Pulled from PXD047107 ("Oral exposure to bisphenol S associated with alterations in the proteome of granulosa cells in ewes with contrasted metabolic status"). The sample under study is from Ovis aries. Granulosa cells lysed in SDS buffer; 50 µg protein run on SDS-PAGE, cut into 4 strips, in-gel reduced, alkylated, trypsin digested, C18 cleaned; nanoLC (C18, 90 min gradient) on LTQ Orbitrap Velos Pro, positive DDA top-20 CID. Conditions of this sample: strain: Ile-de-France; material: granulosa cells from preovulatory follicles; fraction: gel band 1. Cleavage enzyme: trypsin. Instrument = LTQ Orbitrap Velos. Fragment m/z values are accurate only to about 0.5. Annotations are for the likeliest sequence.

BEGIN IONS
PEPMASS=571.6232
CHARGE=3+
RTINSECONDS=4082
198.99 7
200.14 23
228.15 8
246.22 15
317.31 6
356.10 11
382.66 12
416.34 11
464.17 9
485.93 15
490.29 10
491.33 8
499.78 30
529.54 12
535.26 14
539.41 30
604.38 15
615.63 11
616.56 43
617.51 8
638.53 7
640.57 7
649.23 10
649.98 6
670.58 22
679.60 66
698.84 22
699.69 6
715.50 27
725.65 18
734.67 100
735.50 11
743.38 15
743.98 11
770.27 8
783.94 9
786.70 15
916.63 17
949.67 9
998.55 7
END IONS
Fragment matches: none made
Likeliest peptide: no reliable match
Observed mass: 1711.848 Da